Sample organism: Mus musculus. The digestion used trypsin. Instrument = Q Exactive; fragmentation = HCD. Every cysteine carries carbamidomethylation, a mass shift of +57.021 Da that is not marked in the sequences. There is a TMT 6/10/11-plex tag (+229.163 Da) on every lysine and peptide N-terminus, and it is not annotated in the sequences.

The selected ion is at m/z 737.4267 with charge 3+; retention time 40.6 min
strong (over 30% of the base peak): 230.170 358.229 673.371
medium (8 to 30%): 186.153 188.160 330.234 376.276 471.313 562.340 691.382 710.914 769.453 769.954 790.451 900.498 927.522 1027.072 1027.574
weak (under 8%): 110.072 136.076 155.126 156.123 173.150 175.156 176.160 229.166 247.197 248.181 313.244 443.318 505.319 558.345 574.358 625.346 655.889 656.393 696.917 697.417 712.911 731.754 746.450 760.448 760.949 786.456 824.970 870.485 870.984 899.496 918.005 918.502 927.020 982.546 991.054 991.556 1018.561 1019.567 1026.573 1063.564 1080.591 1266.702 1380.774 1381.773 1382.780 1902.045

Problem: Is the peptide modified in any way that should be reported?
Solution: No.

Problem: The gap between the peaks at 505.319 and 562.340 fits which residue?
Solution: The residue matching the gap of 57.021 is glycine (G), residue mass 57.021.

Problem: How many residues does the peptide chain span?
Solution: Residues: 13.

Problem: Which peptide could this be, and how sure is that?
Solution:
#1 QLSDLNYKVEGEK - secure

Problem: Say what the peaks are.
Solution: 376.276: y1 | 505.319: y2 | 562.340: y3 | 691.382: y4 | 790.451: y5 | 574.358: y6(2+) | 655.889: y7(2+) | 712.911: y8(2+) | 769.453: y9(2+) | 870.485: y11(2+) | 927.020: y12(2+) | 358.229: b1 | 471.313: b2 | 558.345: b3 | 673.371: b4 | 786.456: b5 | 900.498: b6 | 1063.564: b7 | 710.914: b8(2+) | 760.448: b9(2+) | 824.970: b10(2+) | 918.005: b12(2+) | 330.234: a1 | 443.318: a2 | 731.754: precursor-NH3(3+) | 136.076: Y immonium | 230.170: intact tag | 656.393: y7(2+) 13C | 760.949: b9(2+) 13C | 769.954: y9(2+) 13C | 870.984: y11(2+) 13C | 918.502: b12(2+) 13C | 927.522: y12(2+) 13C

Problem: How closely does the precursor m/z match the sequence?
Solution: We calculate m/z 737.4260, so the error is +0.9 ppm.